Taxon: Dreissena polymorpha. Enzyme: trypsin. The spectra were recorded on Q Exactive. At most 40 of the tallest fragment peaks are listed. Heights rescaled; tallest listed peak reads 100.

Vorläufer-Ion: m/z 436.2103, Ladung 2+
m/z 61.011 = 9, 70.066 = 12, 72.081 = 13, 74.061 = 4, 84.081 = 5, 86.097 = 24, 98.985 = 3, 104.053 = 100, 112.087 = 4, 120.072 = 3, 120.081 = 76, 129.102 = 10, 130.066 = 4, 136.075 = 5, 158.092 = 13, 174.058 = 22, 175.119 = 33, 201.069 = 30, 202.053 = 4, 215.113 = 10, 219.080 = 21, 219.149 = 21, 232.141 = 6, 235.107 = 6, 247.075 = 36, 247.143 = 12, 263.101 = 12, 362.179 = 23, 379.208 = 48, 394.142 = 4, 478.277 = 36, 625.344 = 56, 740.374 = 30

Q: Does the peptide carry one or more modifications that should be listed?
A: No reportable modification.

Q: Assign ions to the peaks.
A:
imm. V	72.08
imm. M	104.05
imm. R-NH3	112.09
imm. F	120.08
y1-NH3	158.09
y1	175.12
y2-NH3	215.11
a2	219.08
int(FV-CO)	219.15
y2	232.14
int(DF-CO)	235.11
b2	247.08
int(FV)	247.14
int(DF)	263.10
y3-NH3	362.18
y3	379.21
b3	394.14
y4	478.28
y5	625.34
y6	740.37

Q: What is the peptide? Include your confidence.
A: MDFVFGR
Conf.: 99%
Alternative assignments: none in contention

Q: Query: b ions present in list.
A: b2 and b3.

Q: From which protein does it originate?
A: UBA domain-containing protein (DPMN_011026, A0A9D4MZT0), residues 383 to 389.

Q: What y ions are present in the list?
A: y1, y2, y3, y4, y5 and y6.